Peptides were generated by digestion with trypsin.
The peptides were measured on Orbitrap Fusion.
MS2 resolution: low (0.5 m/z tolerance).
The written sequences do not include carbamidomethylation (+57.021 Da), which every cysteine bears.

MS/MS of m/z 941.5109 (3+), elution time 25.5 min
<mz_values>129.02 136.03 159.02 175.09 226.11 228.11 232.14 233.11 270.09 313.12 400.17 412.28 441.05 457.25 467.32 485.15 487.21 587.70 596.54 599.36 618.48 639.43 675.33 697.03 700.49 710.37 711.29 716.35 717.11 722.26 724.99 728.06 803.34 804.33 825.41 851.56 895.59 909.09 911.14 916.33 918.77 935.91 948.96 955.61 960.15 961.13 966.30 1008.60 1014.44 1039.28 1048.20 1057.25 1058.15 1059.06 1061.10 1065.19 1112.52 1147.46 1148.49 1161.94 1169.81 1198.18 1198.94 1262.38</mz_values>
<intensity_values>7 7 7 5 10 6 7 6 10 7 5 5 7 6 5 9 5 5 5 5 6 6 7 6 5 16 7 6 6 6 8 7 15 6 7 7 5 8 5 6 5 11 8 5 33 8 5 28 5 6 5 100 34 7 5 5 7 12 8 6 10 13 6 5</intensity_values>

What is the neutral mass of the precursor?
M = (m/z − 1.00728) × 3 = 2821.511 Da.

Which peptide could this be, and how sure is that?
- IGVASGPQPPPPHIVIDGSSLSTQAQLR	very strong, 99%

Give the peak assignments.
y1 = 175.09; b3 = 270.09; a4 = 313.12; a5 = 400.17; b6 = 485.15; y4 = 487.21; b8 = 710.37; b8 M+1 = 711.29; y6 = 716.35; y7 = 803.34; y7 M+1 = 804.33; y18++ = 960.15; y19++ = 1008.60; y20++ = 1057.25; y11 = 1147.46; y11 M+1 = 1148.49; y22++ = 1169.81; y23++ = 1198.18

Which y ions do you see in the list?
y1, y4, y6, y7, y11, y18, y19, y20, y22 and y23.